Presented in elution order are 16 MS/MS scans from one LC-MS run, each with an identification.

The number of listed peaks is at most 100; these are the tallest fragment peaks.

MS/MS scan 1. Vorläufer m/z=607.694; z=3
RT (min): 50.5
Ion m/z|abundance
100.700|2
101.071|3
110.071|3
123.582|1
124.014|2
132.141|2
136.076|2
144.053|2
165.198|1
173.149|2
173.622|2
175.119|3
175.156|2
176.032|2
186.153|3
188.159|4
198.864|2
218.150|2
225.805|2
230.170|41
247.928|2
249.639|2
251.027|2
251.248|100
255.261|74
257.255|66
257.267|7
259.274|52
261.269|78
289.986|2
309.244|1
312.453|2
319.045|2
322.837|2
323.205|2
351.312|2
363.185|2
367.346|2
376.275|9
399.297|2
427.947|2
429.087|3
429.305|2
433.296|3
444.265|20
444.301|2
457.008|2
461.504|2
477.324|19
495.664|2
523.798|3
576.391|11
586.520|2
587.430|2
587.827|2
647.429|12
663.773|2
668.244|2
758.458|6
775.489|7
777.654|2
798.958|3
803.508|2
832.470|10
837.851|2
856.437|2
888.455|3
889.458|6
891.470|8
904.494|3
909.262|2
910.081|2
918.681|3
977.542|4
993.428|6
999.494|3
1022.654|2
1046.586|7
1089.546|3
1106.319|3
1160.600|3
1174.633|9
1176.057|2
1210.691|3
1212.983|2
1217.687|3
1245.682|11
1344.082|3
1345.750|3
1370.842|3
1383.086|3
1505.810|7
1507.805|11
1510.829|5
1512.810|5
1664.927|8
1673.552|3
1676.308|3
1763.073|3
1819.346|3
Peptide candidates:
1. (tmt)-K(tmt)QESDQAVTK(tmt) | probable, 90%
Observed mass: 1820.060 Da
Fragment annotation: 376.275 -> y1+, 477.324 -> y2+, 576.391 -> y3+, 647.429 -> y4+, 775.489 -> y5+, 977.542 -> y7+, 587.430 -> b1+, 1046.586 -> b5+, 523.798 -> b5++, 1174.633 -> b6+, 587.827 -> b6++, 1245.682 -> b7+, 758.458 -> y5-NH3+, 1217.687 -> a7+, 101.071 -> imm Q, 230.170 -> cleaved tag

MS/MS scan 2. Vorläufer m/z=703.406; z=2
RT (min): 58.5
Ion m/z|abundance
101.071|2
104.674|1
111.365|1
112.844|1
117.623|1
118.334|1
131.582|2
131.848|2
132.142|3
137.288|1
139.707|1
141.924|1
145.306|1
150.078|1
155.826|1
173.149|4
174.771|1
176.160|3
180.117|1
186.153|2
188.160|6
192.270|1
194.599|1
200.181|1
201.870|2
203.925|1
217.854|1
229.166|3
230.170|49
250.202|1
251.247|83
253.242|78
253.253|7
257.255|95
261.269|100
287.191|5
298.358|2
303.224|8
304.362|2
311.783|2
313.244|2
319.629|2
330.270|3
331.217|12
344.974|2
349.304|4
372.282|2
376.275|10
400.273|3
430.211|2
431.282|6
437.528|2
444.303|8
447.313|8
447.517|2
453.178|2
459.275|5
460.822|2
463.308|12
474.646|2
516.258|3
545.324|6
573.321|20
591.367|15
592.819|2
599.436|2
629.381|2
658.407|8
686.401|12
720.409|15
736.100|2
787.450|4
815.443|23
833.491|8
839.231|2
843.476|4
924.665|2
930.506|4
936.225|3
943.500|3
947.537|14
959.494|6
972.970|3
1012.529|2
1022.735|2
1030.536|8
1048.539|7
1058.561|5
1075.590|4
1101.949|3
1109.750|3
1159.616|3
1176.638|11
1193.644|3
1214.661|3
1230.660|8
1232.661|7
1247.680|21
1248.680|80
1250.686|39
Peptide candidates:
1. (tmt)-TQNLEQSK(tmt) | confident, 99%
Observed mass: 1404.797 Da
Fragment annotation: 376.275 -> y1+, 463.308 -> y2+, 591.367 -> y3+, 720.409 -> y4+, 833.491 -> y5+, 947.537 -> y6+, 1075.590 -> y7+, 331.217 -> b1+, 459.275 -> b2+, 573.321 -> b3+, 686.401 -> b4+, 815.443 -> b5+, 943.500 -> b6+, 1030.536 -> b7+, 930.506 -> y6-NH3+, 1058.561 -> y7-NH3+, 1012.529 -> b7-H2O+, 303.224 -> a1+, 431.282 -> a2+, 545.324 -> a3+, 658.407 -> a4+, 787.450 -> a5+, 101.071 -> imm Q, 230.170 -> cleaved tag

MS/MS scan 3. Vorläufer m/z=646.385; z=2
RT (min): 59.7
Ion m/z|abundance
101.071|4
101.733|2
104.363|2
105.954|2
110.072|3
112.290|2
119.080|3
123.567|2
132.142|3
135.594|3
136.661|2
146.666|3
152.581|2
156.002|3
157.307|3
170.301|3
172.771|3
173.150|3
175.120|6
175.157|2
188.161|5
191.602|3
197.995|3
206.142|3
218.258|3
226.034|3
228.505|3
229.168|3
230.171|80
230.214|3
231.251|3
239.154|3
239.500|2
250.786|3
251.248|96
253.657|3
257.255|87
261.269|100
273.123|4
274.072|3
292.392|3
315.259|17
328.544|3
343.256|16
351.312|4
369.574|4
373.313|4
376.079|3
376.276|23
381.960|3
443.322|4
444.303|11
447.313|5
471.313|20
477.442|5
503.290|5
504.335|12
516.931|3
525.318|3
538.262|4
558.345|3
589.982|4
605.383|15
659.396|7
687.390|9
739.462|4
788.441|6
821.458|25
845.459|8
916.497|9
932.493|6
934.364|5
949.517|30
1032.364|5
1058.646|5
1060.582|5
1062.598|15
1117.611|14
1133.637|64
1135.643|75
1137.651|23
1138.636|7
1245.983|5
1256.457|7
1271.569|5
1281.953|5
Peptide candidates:
1. (tmt)-IQSETGAK(tmt) | confident, 99%
Observed mass: 1290.755 Da
Fragment annotation: 376.276 -> y1+, 447.313 -> y2+, 504.335 -> y3+, 605.383 -> y4+, 821.458 -> y6+, 949.517 -> y7+, 343.256 -> b1+, 471.313 -> b2+, 558.345 -> b3+, 687.390 -> b4+, 788.441 -> b5+, 845.459 -> b6+, 916.497 -> b7+, 932.493 -> y7-NH3+, 315.259 -> a1+, 443.322 -> a2+, 659.396 -> a4+, 101.071 -> imm Q, 230.171 -> cleaved tag

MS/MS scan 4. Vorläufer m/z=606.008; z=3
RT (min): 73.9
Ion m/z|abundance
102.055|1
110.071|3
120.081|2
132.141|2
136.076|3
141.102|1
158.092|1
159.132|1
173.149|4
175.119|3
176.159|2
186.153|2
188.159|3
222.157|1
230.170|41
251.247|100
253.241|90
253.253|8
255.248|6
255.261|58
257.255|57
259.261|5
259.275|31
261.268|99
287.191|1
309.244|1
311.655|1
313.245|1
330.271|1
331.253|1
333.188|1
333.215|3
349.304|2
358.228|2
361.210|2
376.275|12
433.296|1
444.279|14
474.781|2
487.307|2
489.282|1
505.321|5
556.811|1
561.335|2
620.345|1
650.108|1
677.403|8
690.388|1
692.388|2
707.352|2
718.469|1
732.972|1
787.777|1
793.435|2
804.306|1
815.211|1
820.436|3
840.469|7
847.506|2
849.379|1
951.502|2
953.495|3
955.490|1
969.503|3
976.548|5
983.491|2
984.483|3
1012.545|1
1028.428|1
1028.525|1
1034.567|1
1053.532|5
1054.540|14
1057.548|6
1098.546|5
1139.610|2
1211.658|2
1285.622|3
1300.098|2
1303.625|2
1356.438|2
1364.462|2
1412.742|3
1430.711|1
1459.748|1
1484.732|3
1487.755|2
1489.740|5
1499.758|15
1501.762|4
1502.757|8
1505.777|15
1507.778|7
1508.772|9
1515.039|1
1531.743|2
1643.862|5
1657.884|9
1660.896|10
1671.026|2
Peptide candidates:
1. (tmt)-MK(tmt)EEYATEK(tmt) | probable, 90%
Observed mass: 1815.002 Da
Fragment annotation: 376.275 -> y1+, 505.321 -> y2+, 677.403 -> y4+, 840.469 -> y5+, 969.503 -> y6+, 1098.546 -> y7+, 361.210 -> b1+, 718.469 -> b2+, 847.506 -> b3+, 976.548 -> b4+, 1139.610 -> b5+, 487.307 -> y2-H2O+, 951.502 -> y6-H2O+, 333.215 -> a1+, 102.055 -> imm E, 136.076 -> imm Y, 230.170 -> cleaved tag

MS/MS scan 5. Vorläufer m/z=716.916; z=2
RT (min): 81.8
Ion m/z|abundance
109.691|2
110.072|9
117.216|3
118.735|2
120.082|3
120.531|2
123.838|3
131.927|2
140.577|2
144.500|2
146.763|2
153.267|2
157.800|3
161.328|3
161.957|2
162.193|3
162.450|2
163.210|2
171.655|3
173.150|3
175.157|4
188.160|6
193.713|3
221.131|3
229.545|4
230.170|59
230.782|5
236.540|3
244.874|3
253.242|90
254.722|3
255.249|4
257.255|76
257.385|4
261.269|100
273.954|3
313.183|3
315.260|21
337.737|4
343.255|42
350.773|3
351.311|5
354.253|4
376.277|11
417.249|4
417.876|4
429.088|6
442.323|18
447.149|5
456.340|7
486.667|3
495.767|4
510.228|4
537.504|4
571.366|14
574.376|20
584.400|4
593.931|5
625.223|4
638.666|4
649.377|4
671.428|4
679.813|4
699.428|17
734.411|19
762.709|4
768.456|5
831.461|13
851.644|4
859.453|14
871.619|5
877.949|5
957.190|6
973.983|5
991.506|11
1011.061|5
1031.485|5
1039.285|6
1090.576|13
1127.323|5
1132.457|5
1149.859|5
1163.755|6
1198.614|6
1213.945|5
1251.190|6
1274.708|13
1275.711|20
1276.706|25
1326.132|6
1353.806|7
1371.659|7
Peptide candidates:
1. (tmt)-LVEQC(cam)PTK(tmt) | confident, 98%
Observed mass: 1431.817 Da
Fragment annotation: 376.277 -> y1+, 574.376 -> y3+, 734.411 -> y4+, 991.506 -> y6+, 1090.576 -> y7+, 343.255 -> b1+, 442.323 -> b2+, 571.366 -> b3+, 699.428 -> b4+, 859.453 -> b5+, 315.260 -> a1+, 671.428 -> a4+, 831.461 -> a5+, 230.170 -> cleaved tag

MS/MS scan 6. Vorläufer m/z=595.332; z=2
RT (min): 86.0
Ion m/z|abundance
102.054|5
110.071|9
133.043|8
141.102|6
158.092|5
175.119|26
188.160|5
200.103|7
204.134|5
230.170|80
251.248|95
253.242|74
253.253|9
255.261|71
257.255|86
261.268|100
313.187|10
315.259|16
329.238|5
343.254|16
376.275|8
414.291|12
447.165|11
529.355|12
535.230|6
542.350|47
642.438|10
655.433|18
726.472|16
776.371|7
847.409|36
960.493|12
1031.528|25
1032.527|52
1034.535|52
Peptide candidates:
1. (tmt)-IAQLAC(cam)ER | confident, 99%
Observed mass: 1188.649 Da
Fragment annotation: 175.119 -> y1+, 535.230 -> y4+, 776.371 -> y6+, 847.409 -> y7+, 343.254 -> b1+, 414.291 -> b2+, 542.350 -> b3+, 655.433 -> b4+, 726.472 -> b5+, 158.092 -> y1-NH3+, 447.165 -> y3-NH3+, 315.259 -> a1+, 313.187 -> int(AQL), 102.054 -> imm E, 133.043 -> imm C(cam), 230.170 -> cleaved tag

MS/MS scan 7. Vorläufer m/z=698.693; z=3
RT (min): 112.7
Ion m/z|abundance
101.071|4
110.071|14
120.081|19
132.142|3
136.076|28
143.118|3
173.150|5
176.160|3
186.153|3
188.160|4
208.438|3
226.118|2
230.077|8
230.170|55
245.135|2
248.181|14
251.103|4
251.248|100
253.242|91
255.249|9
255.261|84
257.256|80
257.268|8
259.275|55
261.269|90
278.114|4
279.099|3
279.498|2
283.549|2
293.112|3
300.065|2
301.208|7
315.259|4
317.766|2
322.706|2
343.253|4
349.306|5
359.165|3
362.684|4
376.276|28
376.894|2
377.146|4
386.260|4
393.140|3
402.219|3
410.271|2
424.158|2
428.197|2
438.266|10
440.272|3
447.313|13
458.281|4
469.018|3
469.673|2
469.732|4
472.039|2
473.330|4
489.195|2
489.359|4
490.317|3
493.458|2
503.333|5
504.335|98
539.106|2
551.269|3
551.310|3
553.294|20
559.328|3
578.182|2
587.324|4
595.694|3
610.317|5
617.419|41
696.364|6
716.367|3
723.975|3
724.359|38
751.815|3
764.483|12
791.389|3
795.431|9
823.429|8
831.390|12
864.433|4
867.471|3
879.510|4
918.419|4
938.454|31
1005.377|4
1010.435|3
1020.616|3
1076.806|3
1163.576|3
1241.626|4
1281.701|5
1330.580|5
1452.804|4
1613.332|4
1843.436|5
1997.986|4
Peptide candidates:
1. (tmt)-AHDGNVDYNDFIGAK(tmt) | confident, 99%
Observed mass: 2093.057 Da
Fragment annotation: 376.276 -> y1+, 447.313 -> y2+, 504.335 -> y3+, 617.419 -> y4+, 764.483 -> y5+, 879.510 -> y6+, 301.208 -> b1+, 438.266 -> b2+, 553.294 -> b3+, 610.317 -> b4+, 724.359 -> b5+, 362.684 -> b5++, 823.429 -> b6+, 938.454 -> b7+, 469.732 -> b7++, 551.269 -> b8++, 1330.580 -> b10+, 410.271 -> a2+, 696.364 -> a5+, 795.431 -> a6+, 377.146 -> int(NDF), 393.140 -> int(DYN), 424.158 -> int(HDGN), 110.071 -> imm H, 120.081 -> imm F, 136.076 -> imm Y, 230.170 -> cleaved tag

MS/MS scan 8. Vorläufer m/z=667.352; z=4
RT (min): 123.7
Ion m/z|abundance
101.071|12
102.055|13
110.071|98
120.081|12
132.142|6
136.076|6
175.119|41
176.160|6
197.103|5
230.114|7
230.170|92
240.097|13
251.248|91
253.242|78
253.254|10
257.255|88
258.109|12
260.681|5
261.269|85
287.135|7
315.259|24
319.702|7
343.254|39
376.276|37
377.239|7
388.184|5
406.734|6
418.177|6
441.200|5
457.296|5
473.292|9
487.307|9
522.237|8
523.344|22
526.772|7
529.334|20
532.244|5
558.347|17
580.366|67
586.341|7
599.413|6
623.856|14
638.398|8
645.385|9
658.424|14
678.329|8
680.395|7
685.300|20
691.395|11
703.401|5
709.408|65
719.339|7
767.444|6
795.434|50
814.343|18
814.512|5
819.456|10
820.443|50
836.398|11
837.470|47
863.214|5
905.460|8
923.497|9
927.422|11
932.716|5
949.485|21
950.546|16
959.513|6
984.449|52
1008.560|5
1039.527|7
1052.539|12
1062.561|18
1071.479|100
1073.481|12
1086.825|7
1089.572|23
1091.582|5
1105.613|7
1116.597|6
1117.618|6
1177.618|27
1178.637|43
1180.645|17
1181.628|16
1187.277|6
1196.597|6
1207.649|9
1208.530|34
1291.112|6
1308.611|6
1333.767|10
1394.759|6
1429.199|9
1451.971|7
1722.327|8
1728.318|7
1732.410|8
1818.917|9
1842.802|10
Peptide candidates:
1. (tmt)-ISGASEK(tmt)DIVHSGLEYSMER | confident, 99%
Observed mass: 2665.379 Da
Fragment annotation: 175.119 -> y1+, 522.237 -> y4+, 685.300 -> y5+, 814.343 -> y6+, 927.422 -> y7+, 984.449 -> y8+, 1071.479 -> y9+, 1208.530 -> y10+, 343.254 -> b1+, 487.307 -> b3+, 558.347 -> b4+, 645.385 -> b5+, 623.856 -> b8++, 680.395 -> b9++, 1116.597 -> b17++, 287.135 -> y2-NH3+, 418.177 -> y3-NH3+, 315.259 -> a1+, 102.055 -> imm E, 110.071 -> imm H, 136.076 -> imm Y, 230.170 -> cleaved tag

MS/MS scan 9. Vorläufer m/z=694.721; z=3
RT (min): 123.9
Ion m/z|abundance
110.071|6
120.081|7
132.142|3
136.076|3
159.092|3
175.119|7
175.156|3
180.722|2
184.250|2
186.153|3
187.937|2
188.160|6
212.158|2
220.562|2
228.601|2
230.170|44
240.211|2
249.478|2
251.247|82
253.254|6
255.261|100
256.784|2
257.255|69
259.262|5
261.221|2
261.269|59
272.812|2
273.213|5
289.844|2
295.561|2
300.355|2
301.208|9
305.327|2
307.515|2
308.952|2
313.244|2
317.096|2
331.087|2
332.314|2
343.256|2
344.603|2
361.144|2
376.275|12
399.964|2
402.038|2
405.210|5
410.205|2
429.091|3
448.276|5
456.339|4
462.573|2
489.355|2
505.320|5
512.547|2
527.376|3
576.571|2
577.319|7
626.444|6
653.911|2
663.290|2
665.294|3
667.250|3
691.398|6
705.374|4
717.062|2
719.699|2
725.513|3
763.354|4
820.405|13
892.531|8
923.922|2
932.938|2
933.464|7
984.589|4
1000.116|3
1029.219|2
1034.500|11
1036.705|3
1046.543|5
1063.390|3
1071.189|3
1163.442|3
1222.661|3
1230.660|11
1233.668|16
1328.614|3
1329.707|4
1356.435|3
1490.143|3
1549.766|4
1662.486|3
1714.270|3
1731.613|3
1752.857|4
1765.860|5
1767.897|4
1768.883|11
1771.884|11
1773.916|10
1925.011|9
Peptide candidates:
1. (tmt)-AFEQDVDK(tmt)WEK(tmt) | probable, 90%
Observed mass: 2081.141 Da
Fragment annotation: 376.275 -> y1+, 505.320 -> y2+, 691.398 -> y3+, 301.208 -> b1+, 448.276 -> b2+, 577.319 -> b3+, 705.374 -> b4+, 820.405 -> b5+, 1034.500 -> b7+, 273.213 -> a1+, 120.081 -> imm F, 159.092 -> imm W, 230.170 -> cleaved tag

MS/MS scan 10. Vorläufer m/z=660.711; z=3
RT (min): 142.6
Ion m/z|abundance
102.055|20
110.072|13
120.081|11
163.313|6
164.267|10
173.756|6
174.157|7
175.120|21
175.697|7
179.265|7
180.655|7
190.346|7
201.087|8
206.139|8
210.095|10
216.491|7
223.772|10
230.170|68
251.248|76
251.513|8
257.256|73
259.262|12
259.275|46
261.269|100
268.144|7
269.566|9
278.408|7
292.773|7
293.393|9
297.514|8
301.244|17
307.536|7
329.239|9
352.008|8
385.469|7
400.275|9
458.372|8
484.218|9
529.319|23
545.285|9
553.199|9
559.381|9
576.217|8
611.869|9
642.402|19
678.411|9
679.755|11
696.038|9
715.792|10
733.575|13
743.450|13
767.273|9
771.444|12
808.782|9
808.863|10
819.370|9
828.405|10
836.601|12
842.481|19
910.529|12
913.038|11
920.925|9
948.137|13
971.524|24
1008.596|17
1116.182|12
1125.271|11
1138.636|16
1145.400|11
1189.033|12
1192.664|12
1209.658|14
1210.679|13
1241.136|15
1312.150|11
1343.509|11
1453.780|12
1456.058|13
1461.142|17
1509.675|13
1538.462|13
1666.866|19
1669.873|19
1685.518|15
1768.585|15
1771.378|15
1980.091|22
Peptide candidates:
1. (tmt)-VAELEAEVSQYK(tmt)R | confident, 99%
Observed mass: 1979.111 Da
Fragment annotation: 175.120 -> y1+, 910.529 -> y5+, 1138.636 -> y7+, 329.239 -> b1+, 400.275 -> b2+, 529.319 -> b3+, 642.402 -> b4+, 771.444 -> b5+, 842.481 -> b6+, 971.524 -> b7+, 678.411 -> y3-NH3+, 301.244 -> a1+, 743.450 -> a5+, 102.055 -> imm E, 230.170 -> cleaved tag

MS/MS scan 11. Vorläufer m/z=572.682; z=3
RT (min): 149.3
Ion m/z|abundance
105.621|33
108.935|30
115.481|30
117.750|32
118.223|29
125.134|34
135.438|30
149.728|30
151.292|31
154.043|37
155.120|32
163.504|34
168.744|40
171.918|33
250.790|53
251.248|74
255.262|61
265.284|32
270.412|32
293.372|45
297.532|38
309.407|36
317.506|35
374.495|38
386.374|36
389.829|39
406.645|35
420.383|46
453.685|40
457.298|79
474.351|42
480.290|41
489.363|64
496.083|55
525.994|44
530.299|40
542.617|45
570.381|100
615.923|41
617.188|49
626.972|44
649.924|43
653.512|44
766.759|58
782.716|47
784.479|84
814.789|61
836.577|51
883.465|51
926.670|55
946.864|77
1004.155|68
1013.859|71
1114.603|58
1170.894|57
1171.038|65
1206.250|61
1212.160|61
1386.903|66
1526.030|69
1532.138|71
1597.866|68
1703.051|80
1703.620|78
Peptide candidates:
1. (tmt)-NIIVDESNILK(tmt) | probable, 90%
Observed mass: 1715.024 Da
Fragment annotation: 489.363 -> y2+, 457.298 -> b2+, 570.381 -> b3+, 784.479 -> b5+, 1114.603 -> b8+

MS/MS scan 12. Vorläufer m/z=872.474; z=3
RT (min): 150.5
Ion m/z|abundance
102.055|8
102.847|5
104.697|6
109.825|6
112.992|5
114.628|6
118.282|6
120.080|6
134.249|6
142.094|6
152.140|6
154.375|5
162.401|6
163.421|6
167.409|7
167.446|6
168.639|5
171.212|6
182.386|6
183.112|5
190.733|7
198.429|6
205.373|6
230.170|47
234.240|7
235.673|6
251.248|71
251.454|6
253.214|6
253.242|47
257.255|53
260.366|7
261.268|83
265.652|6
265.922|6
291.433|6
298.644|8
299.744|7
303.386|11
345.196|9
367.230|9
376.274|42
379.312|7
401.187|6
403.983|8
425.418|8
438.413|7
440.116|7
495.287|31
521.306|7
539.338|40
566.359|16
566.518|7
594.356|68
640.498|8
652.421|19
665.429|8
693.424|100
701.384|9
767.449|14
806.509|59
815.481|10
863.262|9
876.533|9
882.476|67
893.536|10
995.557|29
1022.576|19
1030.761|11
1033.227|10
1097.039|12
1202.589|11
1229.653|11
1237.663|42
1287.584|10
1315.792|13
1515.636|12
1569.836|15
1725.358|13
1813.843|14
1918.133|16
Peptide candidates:
1. (tmt)-HGAVVLSEENLNQLDDLYK(tmt) | confident, 99%
Observed mass: 2614.400 Da
Fragment annotation: 376.274 -> y1+, 539.338 -> y2+, 652.421 -> y3+, 767.449 -> y4+, 882.476 -> y5+, 995.557 -> y6+, 1237.663 -> y8+, 367.230 -> b1+, 495.287 -> b3+, 594.356 -> b4+, 693.424 -> b5+, 806.509 -> b6+, 893.536 -> b7+, 1022.576 -> b8+, 566.359 -> a4+, 665.429 -> a5+, 102.055 -> imm E, 230.170 -> cleaved tag

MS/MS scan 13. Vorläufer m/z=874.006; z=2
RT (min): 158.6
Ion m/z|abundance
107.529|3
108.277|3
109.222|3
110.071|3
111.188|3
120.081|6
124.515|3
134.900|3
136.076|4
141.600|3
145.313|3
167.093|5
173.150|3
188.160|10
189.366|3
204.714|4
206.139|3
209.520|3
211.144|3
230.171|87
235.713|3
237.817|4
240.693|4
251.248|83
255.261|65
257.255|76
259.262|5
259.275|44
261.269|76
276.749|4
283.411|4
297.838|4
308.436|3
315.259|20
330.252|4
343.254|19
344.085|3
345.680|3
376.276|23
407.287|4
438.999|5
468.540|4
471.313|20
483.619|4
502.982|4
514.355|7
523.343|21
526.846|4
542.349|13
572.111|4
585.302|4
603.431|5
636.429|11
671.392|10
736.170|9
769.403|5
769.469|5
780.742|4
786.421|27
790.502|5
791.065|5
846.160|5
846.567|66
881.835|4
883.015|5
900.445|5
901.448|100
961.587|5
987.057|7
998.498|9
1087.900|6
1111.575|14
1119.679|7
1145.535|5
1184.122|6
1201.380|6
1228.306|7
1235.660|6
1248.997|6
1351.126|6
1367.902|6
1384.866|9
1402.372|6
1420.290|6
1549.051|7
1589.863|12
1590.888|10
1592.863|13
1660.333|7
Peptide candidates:
1. (tmt)-IQAEDDPLLFK(tmt) | confident, 99%
Observed mass: 1745.997 Da
Fragment annotation: 376.276 -> y1+, 523.343 -> y2+, 636.429 -> y3+, 846.567 -> y5+, 961.587 -> y6+, 343.254 -> b1+, 471.313 -> b2+, 542.349 -> b3+, 671.392 -> b4+, 786.421 -> b5+, 901.448 -> b6+, 998.498 -> b7+, 1111.575 -> b8+, 315.259 -> a1+, 514.355 -> a3+, 120.081 -> imm F, 230.171 -> cleaved tag

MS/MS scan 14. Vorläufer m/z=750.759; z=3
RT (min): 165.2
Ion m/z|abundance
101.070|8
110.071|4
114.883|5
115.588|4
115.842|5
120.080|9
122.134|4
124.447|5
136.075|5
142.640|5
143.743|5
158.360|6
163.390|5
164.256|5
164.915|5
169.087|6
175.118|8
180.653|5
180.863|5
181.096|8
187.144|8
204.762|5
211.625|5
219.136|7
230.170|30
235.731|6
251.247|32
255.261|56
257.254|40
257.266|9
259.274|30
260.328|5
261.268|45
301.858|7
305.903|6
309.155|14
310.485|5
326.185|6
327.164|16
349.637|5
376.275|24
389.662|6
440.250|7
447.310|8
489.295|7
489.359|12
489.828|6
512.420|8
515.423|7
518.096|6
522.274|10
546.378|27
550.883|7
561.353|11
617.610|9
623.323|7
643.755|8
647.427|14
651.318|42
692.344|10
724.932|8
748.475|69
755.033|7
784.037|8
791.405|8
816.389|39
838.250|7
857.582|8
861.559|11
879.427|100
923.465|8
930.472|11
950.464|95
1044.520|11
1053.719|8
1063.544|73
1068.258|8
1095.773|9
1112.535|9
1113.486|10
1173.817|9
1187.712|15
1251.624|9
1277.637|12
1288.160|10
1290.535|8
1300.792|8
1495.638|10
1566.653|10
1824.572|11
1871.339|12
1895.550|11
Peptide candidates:
1. (tmt)-EYEVEAIPTQITTGLK(tmt) | confident, 99%
Observed mass: 2249.255 Da
Fragment annotation: 376.275 -> y1+, 489.359 -> y2+, 546.378 -> y3+, 647.427 -> y4+, 748.475 -> y5+, 861.559 -> y6+, 1187.712 -> y9+, 1300.792 -> y10+, 522.274 -> b2+, 651.318 -> b3+, 879.427 -> b5+, 950.464 -> b6+, 1063.544 -> b7+, 623.323 -> a3+, 309.155 -> int(PTQ-H2O), 327.164 -> int(PTQ), 440.250 -> int(IPTQ), 101.070 -> imm Q, 136.075 -> imm Y, 230.170 -> cleaved tag

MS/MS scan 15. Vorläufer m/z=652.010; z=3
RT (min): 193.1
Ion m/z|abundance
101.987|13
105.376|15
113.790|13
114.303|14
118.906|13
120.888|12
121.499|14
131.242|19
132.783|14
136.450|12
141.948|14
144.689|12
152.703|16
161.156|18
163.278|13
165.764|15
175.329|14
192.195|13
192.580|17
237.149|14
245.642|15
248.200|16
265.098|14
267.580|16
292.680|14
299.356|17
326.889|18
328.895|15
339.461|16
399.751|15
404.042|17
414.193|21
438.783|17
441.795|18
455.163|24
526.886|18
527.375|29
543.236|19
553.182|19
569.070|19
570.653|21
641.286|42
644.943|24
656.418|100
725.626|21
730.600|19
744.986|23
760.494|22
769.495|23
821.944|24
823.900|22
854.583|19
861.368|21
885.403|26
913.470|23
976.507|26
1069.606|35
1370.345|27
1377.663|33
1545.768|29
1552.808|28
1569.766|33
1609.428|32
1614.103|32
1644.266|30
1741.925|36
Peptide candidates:
1. (tmt)-LLAELNADMLESSYR | probable, 90%
Observed mass: 1953.008 Da
Fragment annotation: 641.286 -> y5+, 885.403 -> y7+, 527.375 -> b3+, 656.418 -> b4+, 769.495 -> b5+, 1069.606 -> b8+

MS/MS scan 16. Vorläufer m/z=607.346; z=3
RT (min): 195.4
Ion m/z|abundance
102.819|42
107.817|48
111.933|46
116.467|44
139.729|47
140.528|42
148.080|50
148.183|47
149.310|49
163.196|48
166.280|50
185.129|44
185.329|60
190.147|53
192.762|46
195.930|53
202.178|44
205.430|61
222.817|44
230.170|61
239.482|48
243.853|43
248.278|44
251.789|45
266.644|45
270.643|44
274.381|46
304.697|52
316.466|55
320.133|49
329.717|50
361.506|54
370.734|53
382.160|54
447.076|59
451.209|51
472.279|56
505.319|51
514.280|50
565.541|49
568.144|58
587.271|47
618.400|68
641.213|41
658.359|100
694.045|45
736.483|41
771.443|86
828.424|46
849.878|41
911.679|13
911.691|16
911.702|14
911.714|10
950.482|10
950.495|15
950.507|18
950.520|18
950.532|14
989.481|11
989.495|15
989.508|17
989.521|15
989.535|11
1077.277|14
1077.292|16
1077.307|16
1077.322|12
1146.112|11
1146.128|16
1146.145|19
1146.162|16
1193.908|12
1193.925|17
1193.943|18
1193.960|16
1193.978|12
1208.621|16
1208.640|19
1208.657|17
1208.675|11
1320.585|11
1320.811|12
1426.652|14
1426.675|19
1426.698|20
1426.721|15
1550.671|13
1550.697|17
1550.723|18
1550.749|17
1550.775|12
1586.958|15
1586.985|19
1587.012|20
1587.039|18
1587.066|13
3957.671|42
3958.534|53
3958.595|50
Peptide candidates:
1. (tmt)-DVVDIVC(cam)TALEK(tmt) | probable, 90%
Observed mass: 1819.016 Da
Fragment annotation: 505.319 -> y2+, 618.400 -> y3+, 950.520 -> y6+, 658.359 -> b4+, 771.443 -> b5+, 230.170 -> cleaved tag

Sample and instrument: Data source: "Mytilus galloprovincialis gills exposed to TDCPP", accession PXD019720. This one is from Mytilus galloprovincialis. Sample details: run type: fraction series; material: gills; mixed conditions: control, solvent control (acetone) and TDCPP 10 µg/L at 7 and 28 days; extract: high pH reversed-phase peptide fraction; fraction: fraction 4. The protease here was trypsin. Acquisition was done on LTQ Orbitrap Elite.